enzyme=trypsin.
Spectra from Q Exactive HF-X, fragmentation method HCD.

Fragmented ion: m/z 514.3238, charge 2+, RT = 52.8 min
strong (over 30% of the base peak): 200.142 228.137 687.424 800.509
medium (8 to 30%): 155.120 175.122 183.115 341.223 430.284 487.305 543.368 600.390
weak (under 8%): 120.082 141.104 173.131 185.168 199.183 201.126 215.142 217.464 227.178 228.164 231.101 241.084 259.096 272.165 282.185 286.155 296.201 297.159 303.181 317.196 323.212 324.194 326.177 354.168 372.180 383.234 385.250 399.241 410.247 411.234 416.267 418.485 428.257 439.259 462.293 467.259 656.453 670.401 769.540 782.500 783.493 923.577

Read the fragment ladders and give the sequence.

The precursor at m/z 514.3238 with charge 2+ has a neutral mass of 1026.633 Da.

Take water plus a proton (19.018) as the start and read the y series from the C-terminus:
y1 175.122: +156.104 = R
y2 303.181: +128.059 = Q
y3 416.267: +113.086 = L/I
y4 487.305: +71.038 = A
y5 600.390: +113.085 = L/I
y6 687.424: +87.034 = S
y7 800.509: +113.085 = L/I
Delta mass, final y ion to intact peptide (MH+): 227.13 = a mass that would fit A + R, or L/I + N, or Q + V

b series, read from the N-terminus, starting from a proton (1.007):
b2 228.137: +227.130 = a mass that would fit A + R, or L/I + N, or Q + V
b3 341.223: +113.086 = L/I
b4 428.257: +87.034 = S

These singly charged ions give only part of the sequence: <227.130>LSLALQR. L = Leu or Ile.

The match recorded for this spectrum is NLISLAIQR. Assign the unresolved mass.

- NL: calculated 227.127, observed 227.130
The whole peptide comes to 1026.619 Da, against 1026.633 measured.

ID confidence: firm
Explained peaks:
173.131,int(IS-CO)
175.122,y1
183.115,int(IS-H2O)
199.183,int(LI-CO)
200.142,a2
201.126,int(IS)
227.178,int(LI)
228.137,b2
272.165,int(SLA)
286.155,y2-NH3
303.181,y2
323.212,b3-H2O
324.194,b3-NH3
341.223,b3
385.250,int(ISLA)
399.241,y3-NH3
410.247,b4-H2O
411.234,b4-NH3
416.267,y3
428.257,b4
487.305,y4
600.390,y5
670.401,y6-NH3
687.424,y6
782.500,y7-H2O
800.509,y7